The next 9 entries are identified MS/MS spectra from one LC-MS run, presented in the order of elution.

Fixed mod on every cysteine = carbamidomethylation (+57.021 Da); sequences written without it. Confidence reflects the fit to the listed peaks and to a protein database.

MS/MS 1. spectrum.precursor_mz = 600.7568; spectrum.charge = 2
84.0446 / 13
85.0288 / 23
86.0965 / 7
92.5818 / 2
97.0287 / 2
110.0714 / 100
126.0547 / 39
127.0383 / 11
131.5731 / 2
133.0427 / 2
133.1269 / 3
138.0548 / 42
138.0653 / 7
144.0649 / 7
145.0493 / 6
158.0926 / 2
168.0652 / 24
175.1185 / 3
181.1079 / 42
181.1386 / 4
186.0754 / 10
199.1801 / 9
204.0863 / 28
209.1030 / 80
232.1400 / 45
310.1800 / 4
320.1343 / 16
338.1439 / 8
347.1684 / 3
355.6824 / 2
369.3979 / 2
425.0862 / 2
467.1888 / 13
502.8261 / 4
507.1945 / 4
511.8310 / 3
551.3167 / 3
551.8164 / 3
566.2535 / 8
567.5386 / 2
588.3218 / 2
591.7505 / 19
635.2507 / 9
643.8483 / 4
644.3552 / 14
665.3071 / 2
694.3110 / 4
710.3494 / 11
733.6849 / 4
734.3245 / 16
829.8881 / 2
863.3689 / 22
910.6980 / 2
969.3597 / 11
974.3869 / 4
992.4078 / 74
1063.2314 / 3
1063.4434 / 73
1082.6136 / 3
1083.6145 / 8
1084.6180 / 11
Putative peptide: HAEEVQCDGR
Confidence: 99%
Formula: C46H73N17O19S | Explained intensity: 64% | Organism: Homo sapiens | Neutral mass: 1199.499 Da
Identified fragments: 110.0714: imm H; 209.1030: b2; 992.4078: y8; 1063.4434: y9; 232.1400: y2; 181.1079: a2; 863.3689: y7; 591.7505: precursor-18^2; 734.3245: y6; 320.1343: b3-18; 467.1888: b4; 84.0446: imm E-18; 969.3597: b8; 635.2507: y5; 566.2535: b5; 338.1439: b3; 694.3110: b6; 507.1945: y4; 974.3869: y8-18; 175.1185: y1; 347.1684: y3; 158.0926: y1-17; 133.0427: imm C(cam)

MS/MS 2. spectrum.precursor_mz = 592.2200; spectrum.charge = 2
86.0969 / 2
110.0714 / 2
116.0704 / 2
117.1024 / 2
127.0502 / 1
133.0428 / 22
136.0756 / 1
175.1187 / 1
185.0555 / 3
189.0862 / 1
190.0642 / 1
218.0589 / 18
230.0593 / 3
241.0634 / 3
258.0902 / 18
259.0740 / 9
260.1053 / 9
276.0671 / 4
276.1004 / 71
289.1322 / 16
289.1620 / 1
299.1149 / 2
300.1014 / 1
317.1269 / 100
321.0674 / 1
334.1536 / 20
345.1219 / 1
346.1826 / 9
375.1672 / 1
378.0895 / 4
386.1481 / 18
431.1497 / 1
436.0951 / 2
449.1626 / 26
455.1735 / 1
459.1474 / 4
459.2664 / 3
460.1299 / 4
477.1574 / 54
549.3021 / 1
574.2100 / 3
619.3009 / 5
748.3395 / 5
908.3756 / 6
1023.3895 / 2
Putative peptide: CDCECLGGGR
Confidence: 90%
Formula: C42H70N16O18S3 | Explained intensity: 14% | Organism: Homo sapiens | Neutral mass: 1182.425 Da
Identified fragments: 133.0428: a1; 346.1826: y4; 908.3756: y8; 619.3009: y6; 748.3395: y7; 276.0671: b2; 459.2664: y5; 436.0951: b3; 86.0969: imm L/I; 1023.3895: y9; 289.1620: y3; 175.1187: y1

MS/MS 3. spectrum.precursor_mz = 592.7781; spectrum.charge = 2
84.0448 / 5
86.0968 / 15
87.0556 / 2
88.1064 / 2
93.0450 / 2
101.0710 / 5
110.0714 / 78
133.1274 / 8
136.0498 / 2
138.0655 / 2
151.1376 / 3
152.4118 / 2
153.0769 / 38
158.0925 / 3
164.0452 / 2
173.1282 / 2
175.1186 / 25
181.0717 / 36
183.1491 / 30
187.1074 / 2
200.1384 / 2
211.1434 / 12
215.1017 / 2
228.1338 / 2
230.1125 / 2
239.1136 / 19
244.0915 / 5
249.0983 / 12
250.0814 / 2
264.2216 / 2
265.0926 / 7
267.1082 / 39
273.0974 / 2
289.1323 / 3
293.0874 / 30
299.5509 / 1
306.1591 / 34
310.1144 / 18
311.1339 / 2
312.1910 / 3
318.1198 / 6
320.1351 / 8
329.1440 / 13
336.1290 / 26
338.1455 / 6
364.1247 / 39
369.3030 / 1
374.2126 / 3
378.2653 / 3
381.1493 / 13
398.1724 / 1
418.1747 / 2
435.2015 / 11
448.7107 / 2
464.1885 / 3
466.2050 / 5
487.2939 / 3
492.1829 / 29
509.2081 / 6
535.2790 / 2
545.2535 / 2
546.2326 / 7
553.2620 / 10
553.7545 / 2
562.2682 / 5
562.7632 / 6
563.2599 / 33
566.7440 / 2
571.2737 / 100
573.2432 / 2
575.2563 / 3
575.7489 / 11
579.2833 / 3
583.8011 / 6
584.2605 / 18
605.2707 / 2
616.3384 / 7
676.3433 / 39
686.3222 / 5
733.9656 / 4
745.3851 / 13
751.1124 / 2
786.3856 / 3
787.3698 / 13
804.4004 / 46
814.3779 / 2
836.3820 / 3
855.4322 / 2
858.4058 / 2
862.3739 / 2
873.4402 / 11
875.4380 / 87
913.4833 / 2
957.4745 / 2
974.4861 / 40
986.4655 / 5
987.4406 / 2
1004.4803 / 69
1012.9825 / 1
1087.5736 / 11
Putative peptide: [Carbamyl]-HEAQIQEMR
Confidence: 99%
Formula: C47H77N17O17S | Explained intensity: 54% | Organism: Homo sapiens | Neutral mass: 1183.542 Da
Identified fragments: 875.4380: y7; 110.0714: imm H; 1004.4803: y8; 804.4004: y6; 676.3433: y5; 153.0769: a1; 181.0717: b1; 306.1591: y2; 563.2599: y4; 492.1829: b4-17; 175.1186: y1; 584.2605: precursor-17^2; 310.1144: b2; 86.0968: imm L/I; 329.1440: int(EAQ); 381.1493: b3; 787.3698: y6-17; 435.2015: y3; 546.2326: y4-17; 509.2081: b4; 101.0710: imm Q; 986.4655: y8-18; 84.0448: imm E-18; 786.3856: y6-18; 158.0925: y1-17; 289.1323: y2-17; 858.4058: y7-17; 605.2707: b5-17; 862.3739: b7-17; 311.1339: int(EAQ-18); 545.2535: y4-18; 418.1747: y3-17

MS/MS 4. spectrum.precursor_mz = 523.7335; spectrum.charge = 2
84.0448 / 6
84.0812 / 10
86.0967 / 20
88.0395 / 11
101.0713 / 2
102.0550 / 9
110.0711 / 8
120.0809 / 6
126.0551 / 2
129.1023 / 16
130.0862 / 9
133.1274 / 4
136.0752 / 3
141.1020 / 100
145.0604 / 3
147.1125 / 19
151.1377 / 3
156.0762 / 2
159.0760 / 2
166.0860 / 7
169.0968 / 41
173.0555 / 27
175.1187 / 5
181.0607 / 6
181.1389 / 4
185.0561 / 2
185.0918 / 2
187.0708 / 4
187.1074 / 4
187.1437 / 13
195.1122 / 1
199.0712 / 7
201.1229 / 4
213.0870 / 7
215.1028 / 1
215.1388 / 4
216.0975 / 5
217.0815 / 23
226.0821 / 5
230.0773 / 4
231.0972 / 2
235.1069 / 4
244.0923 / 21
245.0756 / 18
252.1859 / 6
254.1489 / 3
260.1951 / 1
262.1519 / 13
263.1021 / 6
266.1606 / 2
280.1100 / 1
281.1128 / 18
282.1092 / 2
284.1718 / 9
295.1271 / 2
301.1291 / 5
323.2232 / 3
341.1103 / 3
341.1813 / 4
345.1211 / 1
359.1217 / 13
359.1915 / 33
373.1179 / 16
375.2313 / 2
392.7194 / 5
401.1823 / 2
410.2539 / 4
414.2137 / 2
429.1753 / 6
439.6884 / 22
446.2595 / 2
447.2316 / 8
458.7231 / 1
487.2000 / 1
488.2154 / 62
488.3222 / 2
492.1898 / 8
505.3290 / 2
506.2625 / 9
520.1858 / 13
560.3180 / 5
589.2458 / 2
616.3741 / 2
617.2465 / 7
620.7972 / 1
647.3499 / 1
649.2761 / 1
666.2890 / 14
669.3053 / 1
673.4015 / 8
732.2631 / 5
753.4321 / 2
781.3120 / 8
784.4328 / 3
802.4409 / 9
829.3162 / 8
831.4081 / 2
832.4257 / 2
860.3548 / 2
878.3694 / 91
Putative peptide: APPDCFPDK
Confidence: 99%
Formula: C46H67N11O15S | Explained intensity: 54% | Organism: Homo sapiens | Neutral mass: 1045.452 Da
Identified fragments: 141.1020: a2; 878.3694: y7; 488.2154: y8^2; 169.0968: b2; 359.1915: y3; 439.6884: y7^2; 147.1125: y1; 373.1179: int(PDC); 129.1023: y1-18; 666.2890: y5; 520.1858: int(PDCF); 88.0395: imm D; 84.0812: imm K-17; 130.0862: y1-17; 506.2625: y4; 781.3120: y6; 213.0870: int(PD); 120.0809: imm F; 732.2631: int(PDCFPD); 341.1813: y3-18; 860.3548: y7-18; 185.0918: int(PD-28); 195.1122: int(PP)

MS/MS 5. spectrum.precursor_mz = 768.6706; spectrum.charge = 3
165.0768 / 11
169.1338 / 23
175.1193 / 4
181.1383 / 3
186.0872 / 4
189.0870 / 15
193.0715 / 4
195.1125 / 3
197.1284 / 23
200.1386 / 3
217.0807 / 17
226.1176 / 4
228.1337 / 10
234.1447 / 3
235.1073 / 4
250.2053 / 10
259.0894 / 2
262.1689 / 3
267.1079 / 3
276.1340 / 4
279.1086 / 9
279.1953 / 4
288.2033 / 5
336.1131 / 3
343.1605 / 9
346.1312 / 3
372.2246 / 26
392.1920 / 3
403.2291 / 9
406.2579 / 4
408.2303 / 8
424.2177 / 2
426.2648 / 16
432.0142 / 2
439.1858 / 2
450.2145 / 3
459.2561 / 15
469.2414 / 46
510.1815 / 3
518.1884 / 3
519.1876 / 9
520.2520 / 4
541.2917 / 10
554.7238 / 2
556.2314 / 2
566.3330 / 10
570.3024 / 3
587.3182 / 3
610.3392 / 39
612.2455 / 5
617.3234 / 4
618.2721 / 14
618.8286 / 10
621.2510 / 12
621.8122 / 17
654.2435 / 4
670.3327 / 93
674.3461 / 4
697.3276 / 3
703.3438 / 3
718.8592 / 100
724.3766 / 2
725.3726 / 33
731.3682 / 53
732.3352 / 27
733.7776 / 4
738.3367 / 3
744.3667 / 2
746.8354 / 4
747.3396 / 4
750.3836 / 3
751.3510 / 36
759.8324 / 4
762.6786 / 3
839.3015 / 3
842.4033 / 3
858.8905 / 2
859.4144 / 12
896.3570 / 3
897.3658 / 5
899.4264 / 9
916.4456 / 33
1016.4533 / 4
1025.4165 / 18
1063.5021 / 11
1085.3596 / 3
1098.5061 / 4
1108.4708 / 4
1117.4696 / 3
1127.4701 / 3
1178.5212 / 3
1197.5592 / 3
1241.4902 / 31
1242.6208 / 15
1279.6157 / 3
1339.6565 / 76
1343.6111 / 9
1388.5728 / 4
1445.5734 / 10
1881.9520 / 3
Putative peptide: SEEELHGDQTDFGQGSQSPQK
Confidence: 99%
Formula: C94H142N28O40 | Explained intensity: 27% | Organism: Homo sapiens | Neutral mass: 2302.990 Da
Identified fragments: 731.3682: y7; 916.4456: y9; 1241.4902: b11; 372.2246: y3; 1025.4165: b9; 217.0807: b2; 189.0870: a2; 459.2561: y4; 621.2510: b11^2; 859.4144: y8; 1063.5021: y10; 1445.5734: b13; 899.4264: y9-17; 612.2455: b11-18^2; 897.3658: b8; 674.3461: y6; 1108.4708: b10-18; 1388.5728: b12; 842.4033: y8-17; 587.3182: y5; 450.2145: y9-17^2; 1279.6157: y12; 1178.5212: y11; 762.6786: precursor-18^3; 346.1312: b3; 858.8905: y16^2; 554.7238: b10-18^2

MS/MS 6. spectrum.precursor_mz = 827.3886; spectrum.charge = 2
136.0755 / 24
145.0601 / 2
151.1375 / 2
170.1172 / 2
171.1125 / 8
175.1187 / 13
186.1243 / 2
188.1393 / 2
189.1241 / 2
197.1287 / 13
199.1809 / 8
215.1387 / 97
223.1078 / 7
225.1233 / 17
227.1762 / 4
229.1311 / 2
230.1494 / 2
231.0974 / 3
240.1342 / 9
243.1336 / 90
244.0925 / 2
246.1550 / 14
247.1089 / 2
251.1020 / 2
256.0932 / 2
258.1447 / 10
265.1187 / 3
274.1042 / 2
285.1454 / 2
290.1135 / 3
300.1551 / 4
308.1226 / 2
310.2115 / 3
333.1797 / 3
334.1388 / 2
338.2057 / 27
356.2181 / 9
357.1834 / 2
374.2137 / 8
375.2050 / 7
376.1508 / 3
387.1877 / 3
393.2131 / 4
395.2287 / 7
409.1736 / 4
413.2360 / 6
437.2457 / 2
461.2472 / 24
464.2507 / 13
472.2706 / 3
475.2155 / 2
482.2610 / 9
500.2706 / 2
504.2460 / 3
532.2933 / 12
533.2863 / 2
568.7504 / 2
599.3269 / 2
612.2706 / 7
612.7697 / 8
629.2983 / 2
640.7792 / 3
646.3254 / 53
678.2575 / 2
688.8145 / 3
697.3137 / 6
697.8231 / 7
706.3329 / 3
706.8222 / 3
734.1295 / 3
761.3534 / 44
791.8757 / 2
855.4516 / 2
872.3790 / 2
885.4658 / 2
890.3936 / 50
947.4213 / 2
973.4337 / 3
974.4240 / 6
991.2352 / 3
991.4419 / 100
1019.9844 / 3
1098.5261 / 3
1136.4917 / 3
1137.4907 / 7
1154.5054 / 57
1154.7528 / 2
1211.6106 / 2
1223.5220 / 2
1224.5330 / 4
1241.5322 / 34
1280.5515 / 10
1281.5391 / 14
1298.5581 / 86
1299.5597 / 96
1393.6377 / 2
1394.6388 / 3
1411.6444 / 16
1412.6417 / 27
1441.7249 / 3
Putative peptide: ELLGSYTEDNASQAR
Confidence: 99%
Formula: C68H108N20O28 | Explained intensity: 85% | Organism: Homo sapiens | Neutral mass: 1652.763 Da
Identified fragments: 991.4419: y9; 215.1387: a2; 1299.5597: y12+i; 243.1336: b2; 1298.5581: y12; 1154.5054: y10; 646.3254: y6; 890.3936: y8; 761.3534: y7; 1241.5322: y11; 338.2057: b3-18; 461.2472: y4; 136.0755: imm Y; 225.1233: b2-18; 1411.6444: y13; 246.1550: y2; 1281.5391: y12-17; 175.1187: y1; 258.1447: int(LGS); 1280.5515: b12; 482.2610: b5-18; 240.1342: int(LGS-18); 356.2181: b3; 199.1809: int(LL-28); 171.1125: int(LG); 612.7697: y11-18^2+i; 374.2137: y3; 395.2287: b4-18; 223.1078: int(SY-28); 612.2706: y11-18^2; 413.2360: b4; 974.4240: y9-17; 697.3137: y13-18^2; 227.1762: int(LL); 409.1736: int(GSYT); 290.1135: int(GSY-18); 640.7792: y12-18^2; 265.1187: int(YT); 973.4337: y9-18; 231.0974: int(TE); 1394.6388: y13-18+i; 1136.4917: y10-18; 1393.6377: y13-18; 145.0601: int(GS); 308.1226: int(GSY); 247.1089: int(YT-18); 629.2983: y6-17; 251.1020: int(SY); 1223.5220: y11-18; 872.3790: y8-18; 568.7504: y10-18^2; 500.2706: b5; 229.1311: y2-17; 357.1834: y3-17

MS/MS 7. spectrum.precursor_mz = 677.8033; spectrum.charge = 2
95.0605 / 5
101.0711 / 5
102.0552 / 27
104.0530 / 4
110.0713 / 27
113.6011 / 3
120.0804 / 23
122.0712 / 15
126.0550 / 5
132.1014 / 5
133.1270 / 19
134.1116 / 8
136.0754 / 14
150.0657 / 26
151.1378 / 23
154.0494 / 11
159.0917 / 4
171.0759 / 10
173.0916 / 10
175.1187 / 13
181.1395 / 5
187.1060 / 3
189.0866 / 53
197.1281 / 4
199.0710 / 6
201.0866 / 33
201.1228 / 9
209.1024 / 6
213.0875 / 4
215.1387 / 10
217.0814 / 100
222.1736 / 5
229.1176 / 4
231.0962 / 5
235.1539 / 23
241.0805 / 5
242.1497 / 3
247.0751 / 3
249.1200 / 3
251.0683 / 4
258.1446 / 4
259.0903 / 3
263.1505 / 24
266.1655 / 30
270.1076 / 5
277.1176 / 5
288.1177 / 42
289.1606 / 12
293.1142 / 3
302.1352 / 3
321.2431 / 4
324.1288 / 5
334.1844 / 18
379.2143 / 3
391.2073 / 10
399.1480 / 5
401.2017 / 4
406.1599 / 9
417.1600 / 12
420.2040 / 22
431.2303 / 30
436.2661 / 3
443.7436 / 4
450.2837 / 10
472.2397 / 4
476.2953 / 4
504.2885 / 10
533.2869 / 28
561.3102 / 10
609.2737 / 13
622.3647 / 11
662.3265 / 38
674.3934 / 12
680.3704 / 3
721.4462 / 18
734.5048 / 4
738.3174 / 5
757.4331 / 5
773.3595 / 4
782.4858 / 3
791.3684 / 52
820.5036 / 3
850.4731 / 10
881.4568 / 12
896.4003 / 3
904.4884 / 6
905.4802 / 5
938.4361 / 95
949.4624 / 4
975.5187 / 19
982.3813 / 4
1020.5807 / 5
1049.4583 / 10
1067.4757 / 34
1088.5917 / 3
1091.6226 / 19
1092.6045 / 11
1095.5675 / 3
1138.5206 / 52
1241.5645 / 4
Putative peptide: SEAEFEEIMNR
Confidence: 99%
Formula: C56H87N15O22S | Explained intensity: 53% | Organism: Homo sapiens | Neutral mass: 1353.592 Da
Identified fragments: 217.0814: b2; 938.4361: y7; 189.0866: a2; 791.3684: y6; 1138.5206: y9; 288.1177: b3; 662.3265: y5; 1067.4757: y8; 201.0866: int(EA); 533.2869: y4; 102.0552: imm E; 120.0804: imm F; 420.2040: y3; 175.1187: y1; 417.1600: b4; 289.1606: y2; 173.0916: int(EA-28); 1049.4583: y8-18; 406.1599: int(EFE); 199.0710: b2-18; 277.1176: int(EF); 399.1480: b4-18; 231.0962: int(EE-28); 241.0805: int(EE-18); 270.1076: b3-18; 773.3595: y6-18; 104.0530: imm M; 249.1200: int(EF-28); 259.0903: int(EE)

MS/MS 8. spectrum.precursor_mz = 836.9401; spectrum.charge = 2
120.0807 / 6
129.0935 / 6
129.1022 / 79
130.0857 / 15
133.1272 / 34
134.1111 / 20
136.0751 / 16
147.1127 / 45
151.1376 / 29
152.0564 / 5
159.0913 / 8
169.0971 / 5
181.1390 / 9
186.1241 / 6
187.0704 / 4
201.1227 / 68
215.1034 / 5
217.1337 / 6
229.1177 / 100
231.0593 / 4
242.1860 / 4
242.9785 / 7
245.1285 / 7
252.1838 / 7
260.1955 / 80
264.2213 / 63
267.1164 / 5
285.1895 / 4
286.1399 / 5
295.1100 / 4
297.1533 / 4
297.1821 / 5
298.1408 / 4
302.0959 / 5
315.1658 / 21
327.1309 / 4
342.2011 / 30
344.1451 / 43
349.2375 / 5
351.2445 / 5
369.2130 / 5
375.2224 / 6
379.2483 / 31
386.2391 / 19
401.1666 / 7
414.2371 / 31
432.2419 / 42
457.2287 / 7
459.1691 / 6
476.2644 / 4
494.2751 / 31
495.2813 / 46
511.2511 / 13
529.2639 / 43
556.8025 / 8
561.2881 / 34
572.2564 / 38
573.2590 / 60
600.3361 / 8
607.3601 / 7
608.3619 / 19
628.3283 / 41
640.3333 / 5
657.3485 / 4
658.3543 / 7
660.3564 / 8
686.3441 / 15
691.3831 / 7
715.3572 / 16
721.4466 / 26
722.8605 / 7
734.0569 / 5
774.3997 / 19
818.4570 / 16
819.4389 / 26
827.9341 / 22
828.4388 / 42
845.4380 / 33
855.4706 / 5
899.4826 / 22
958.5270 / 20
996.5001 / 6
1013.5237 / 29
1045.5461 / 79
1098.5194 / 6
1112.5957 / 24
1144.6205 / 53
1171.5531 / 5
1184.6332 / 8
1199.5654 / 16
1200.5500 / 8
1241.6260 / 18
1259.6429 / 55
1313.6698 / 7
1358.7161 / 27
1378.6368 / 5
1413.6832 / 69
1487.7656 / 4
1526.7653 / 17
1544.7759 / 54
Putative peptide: KGEVDVSLANVEGDLK
Confidence: 99%
Formula: C71H121N19O27 | Explained intensity: 65% | Organism: Homo sapiens | Neutral mass: 1671.866 Da
Identified fragments: 229.1177: int(EV); 260.1955: y2; 1045.5461: y10; 129.1022: y1-18; 1413.6832: b14; 201.1227: int(SL); 1259.6429: y12; 1544.7759: y15; 1144.6205: y11; 147.1127: y1; 529.2639: b5; 344.1451: int(EVD); 828.4388: b8; 432.2419: y4; 628.3283: b6; 561.2881: y5; 845.4380: y8; 414.2371: b4; 1013.5237: b10; 1358.7161: y13; 1112.5957: b11; 827.9341: precursor-18^2; 899.4826: b9; 315.1658: b3; 958.5270: y9; 774.3997: y7; 386.2391: a4; 1241.6260: b12; 1526.7653: b15; 715.3572: b7; 130.0857: y1-17; 511.2511: b5-18; 600.3361: a6; 556.8025: b11^2; 660.3564: y6; 401.1666: int(GEVD); 375.2224: y3; 186.1241: b2; 996.5001: b10-17; 286.1399: int(GEV); 215.1034: int(VD); 169.0971: b2-17; 302.0959: int(EGD); 187.0704: int(GE); 1487.7656: y14; 298.1408: b3-17; 242.1860: y2-18; 297.1533: b3-18

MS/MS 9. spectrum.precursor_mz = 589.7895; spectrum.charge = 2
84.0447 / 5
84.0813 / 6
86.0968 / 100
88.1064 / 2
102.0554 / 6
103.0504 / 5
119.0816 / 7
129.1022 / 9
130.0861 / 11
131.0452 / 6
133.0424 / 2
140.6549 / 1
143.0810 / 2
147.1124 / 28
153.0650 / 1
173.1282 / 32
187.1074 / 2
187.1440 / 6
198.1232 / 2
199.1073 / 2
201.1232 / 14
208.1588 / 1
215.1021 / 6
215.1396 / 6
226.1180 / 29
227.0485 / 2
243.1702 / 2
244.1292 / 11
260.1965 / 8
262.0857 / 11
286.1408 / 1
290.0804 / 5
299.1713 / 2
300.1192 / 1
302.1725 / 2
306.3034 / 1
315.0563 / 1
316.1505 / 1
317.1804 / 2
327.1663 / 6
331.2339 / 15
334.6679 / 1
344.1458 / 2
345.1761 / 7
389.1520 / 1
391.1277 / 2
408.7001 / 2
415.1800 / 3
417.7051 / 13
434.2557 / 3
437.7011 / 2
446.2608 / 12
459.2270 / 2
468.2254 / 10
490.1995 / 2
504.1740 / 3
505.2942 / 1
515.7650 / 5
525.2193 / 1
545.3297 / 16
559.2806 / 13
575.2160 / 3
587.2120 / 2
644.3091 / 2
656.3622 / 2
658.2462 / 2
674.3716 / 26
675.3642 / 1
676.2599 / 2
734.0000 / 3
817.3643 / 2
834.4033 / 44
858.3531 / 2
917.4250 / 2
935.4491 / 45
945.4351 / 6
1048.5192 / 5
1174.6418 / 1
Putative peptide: [Carbamyl]-SLTCEVDALK
Confidence: 99%
Formula: C48H83N13O19S | Explained intensity: 79% | Organism: Homo sapiens | Neutral mass: 1177.564 Da
Identified fragments: 86.0968: imm L/I; 935.4491: y8; 834.4033: y7; 226.1180: b2-18; 147.1124: y1; 674.3716: y6; 545.3297: y5; 331.2339: y3; 417.7051: y7^2; 446.2608: y4; 244.1292: b2; 130.0861: y1-17; 262.0857: int(TC); 468.2254: y8^2; 129.1022: y1-18; 260.1965: y2; 345.1761: b3; 131.0452: b1; 215.1396: int(LT); 84.0813: imm K-17; 187.1440: int(LT-28); 215.1021: int(VD); 327.1663: b3-18; 102.0554: imm E; 515.7650: y9-18^2; 290.0804: int(CE); 103.0504: a1; 84.0447: imm E-18; 415.1800: int(EVDA); 504.1740: int(CEVD); 656.3622: y6-18; 391.1277: int(TCE); 408.7001: y7-18^2; 317.1804: a3; 459.2270: y8-18^2; 187.1074: int(VD-28); 344.1458: int(EVD); 490.1995: int(TCEV); 243.1702: y2-17; 133.0424: imm C(cam); 389.1520: int(CEV); 286.1408: int(VDA)

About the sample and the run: Sample origin: Homo sapiens. Experimental condition: strain: HCA2-hTert; material: primary fibroblasts; genotype: wild type; treatment: heavy SILAC labeling (13C6 Arg, 13C6 Lys); time: 4 days of labeling; medium: SILAC MEM with 15% dialyzed FBS; setting: confluent quiescent culture; fraction: 2. Method used for fragmentation: HCD.